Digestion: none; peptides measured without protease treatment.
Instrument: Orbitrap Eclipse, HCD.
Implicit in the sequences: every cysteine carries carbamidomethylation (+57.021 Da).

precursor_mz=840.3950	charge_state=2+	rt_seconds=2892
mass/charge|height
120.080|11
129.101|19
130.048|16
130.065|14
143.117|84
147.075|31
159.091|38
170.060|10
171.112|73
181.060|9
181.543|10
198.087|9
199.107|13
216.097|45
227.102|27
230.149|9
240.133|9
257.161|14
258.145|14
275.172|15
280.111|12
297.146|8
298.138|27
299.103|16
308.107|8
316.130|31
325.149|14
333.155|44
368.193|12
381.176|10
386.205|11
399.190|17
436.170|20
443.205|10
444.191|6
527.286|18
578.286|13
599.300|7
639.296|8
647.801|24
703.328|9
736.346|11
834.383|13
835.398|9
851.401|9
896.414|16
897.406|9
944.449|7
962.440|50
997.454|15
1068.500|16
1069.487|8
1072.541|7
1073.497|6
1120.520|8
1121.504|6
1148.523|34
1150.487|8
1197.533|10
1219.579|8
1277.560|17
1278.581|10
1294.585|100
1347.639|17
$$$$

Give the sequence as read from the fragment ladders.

The precursor ion at m/z 840.3950 carries charge 2+, so its neutral mass is 1678.775 Da.

Stepping through the y ions from the C-terminus, beginning from water plus a proton (19.018):
y1 147.075: +128.057 = Q
y2 333.155: +186.080 = W
y 896.414: +563.259 = a stretch that the mass alone does not identify
y 997.454: +101.040 = T
y 1068.500: +71.046 = A
y 1197.533: +129.033 = E
y 1294.585: +97.052 = P
From: last y ion; to: whole peptide (MH+); difference: 385.20 = a stretch that the mass alone does not identify

b-ion ladder, read starting at the N-terminus, from a single proton (1.007):
b2 171.112: +170.105 = maybe A + V, or G + L/I; order not shown
b3 258.145: +87.033 = S
b4 386.205: +128.060 = Q
b 1219.579: +833.374 = a stretch that the mass alone does not identify
b 1347.639: +128.060 = Q
Spacing between the final b ion and MH+ minus water: 314.13 = maybe Q + W; order not shown

Across the two ladders, b 1219.579 to the complement of y 896.414: 435.20 = a stretch that the mass alone does not identify

Reading, N- to C-terminus: <170.105>SQPEAT<435.20>QWQ (unresolved stretches are given as masses).

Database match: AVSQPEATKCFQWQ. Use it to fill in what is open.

Gap 170.105 -> AV (170.106)
Gap 435.20 -> KC[Carbamidomethyl]F (435.194)
Peptide mass: 1678.777 Da (calculated).

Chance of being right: 99%
Peaks accounted for: 1294.585 is y10; 143.117 is a2; 171.112 is b2; 216.097 is internal SQ; 333.155 is y2; 159.091 is Imm-W; 147.075 is y1; 316.130 is y2-17; 298.138 is internal PEA; 227.102 is internal PE; 647.801 is y10^2; 527.286 is internal PEATK; 399.190 is internal PEAT; 1347.639 is b12; 1277.560 is y10-17; 1068.500 is y8; 896.414 is y6; 130.048 is y1-17; 997.454 is y7; 258.145 is b3; 199.107 is internal PE-28; 368.193 is b4-18; 280.111 is internal CF-28; 386.205 is b4; 120.080 is Imm-F; 1197.533 is y9; 443.205 is y3-18; 240.133 is b3-18; 198.087 is internal SQ-18; 230.149 is a3; 1219.579 is b11; 639.296 is y10-17^2; 308.107 is internal CF; 444.191 is y3-17